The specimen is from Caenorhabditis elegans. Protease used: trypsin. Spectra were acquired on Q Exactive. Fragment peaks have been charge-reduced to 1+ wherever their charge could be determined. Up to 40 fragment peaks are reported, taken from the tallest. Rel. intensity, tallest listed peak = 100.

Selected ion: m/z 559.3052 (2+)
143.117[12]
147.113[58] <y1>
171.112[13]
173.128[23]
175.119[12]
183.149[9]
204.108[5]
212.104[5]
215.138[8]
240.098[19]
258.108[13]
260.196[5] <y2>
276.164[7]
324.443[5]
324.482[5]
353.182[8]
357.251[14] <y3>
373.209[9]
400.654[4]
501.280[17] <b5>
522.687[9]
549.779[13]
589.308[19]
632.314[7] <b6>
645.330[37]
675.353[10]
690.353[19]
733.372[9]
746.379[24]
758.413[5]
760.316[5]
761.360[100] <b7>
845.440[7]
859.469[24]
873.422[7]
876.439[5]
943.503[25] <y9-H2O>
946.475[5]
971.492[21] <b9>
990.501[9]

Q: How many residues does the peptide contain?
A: Number of residues: 10.

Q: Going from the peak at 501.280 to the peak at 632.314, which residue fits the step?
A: They sit 131.034 apart, and that matches methionine (M) (residue mass 131.040).

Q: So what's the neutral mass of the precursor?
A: 1116.596 Da. Working: subtract the proton mass 1.00728 from the m/z, then multiply by 2.

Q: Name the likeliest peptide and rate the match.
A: RGSVTMEPIK
Reliability: 0.98

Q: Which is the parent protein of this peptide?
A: Putative serine/threonine-protein kinase C01C4.3 (C01C4.3, Q11090), residues 109 to 118.